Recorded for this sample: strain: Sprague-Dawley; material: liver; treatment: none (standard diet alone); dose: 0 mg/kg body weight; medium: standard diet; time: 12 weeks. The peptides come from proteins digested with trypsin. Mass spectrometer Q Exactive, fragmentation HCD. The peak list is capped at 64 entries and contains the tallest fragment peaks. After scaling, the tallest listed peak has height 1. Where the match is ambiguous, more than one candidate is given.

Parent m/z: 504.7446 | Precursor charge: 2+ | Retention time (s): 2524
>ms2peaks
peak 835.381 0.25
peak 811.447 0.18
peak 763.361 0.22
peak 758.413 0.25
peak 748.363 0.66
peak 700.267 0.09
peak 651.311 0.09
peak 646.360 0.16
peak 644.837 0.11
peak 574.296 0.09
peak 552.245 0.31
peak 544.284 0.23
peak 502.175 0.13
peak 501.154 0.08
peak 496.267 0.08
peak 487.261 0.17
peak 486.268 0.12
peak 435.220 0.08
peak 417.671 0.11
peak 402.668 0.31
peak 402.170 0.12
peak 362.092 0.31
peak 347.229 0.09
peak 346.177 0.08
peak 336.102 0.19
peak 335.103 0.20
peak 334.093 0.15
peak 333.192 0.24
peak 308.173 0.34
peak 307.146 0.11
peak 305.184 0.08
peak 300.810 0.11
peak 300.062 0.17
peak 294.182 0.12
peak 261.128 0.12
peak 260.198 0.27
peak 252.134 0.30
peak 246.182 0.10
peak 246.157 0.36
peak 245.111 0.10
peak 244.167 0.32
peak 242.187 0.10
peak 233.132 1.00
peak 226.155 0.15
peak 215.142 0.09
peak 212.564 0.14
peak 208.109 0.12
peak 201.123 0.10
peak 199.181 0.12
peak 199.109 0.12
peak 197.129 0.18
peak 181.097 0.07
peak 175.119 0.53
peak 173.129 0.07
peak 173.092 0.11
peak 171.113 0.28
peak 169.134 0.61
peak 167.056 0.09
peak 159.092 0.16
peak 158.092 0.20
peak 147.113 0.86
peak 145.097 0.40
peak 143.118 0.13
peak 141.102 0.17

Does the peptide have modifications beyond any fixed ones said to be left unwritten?
Yes. Present: oxidation on M1 and carbamidomethylation on C8.

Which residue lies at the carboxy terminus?
K (lysine).

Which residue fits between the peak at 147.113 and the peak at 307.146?
With a residue mass of 160.031, cysteine (C) with carbamidomethylation matches the gap of 160.033.

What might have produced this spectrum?
M(ox)LPVSGTC(cam)K, probability 0.99

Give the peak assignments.
147.11 -> y1 | 197.13 -> b2-CH4SO | 233.13 -> a2 | 261.13 -> b2 | 294.18 -> b3-CH4SO | 307.15 -> y2 | 544.28 -> b5 | 552.25 -> y5 | 651.31 -> y6 | 748.36 -> y7

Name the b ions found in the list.
b2 and b5.

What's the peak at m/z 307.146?
m/z 307.146 is y2: the last 2 residues (CK), charge 1+.

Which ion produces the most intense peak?
m/z 233.132 = a2; the first 2 residues (ML), charge 1+, minus CO.

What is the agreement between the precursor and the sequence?
Error -3.3 ppm vs. calculated m/z 504.7463.